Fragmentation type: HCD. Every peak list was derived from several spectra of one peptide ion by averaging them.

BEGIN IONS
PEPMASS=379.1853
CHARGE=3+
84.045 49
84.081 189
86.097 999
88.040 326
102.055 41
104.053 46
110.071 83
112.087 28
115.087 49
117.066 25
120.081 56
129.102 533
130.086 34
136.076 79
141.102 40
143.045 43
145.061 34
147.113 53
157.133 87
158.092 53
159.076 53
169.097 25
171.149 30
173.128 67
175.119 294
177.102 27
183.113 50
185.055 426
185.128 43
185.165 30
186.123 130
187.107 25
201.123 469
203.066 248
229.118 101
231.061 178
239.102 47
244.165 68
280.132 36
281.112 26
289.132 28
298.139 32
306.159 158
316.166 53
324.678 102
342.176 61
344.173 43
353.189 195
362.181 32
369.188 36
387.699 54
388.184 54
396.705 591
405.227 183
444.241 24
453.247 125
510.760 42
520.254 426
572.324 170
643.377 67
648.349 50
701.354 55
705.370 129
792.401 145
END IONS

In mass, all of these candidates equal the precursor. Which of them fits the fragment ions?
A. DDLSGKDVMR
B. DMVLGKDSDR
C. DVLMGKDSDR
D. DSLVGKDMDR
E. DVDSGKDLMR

Choice A, DDLSGKDVMR. Count of matched b and y ions: 13 for A, 2 for B, 2 for C, 3 for D and 3 for E.

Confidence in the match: 99%
Peaks accounted for: 86.097 immonium L/I; 396.705 y7++; 201.123 internal LS; 520.254 y4; 88.040 a1; 175.119 y1; 203.066 a2; 353.189 y6++; 84.081 immonium K-NH3; 405.227 y3; 231.061 b2; 306.159 y2; 792.401 y7; 186.123 internal GK; 705.370 y6; 453.247 y8++; 324.678 y5++; 229.118 internal DL; 173.128 internal LS-CO; 387.699 y7-H2O++; 388.184 internal SGKD; 316.166 y5-NH3++; 158.092 y1-NH3; 648.349 y5; 183.113 internal LS-H2O; 104.053 immonium M; 510.760 y9++; 145.061 internal SG; 289.132 y2-NH3; 112.087 immonium R-NH3; 117.066 internal SG-CO; 444.241 y8-H2O++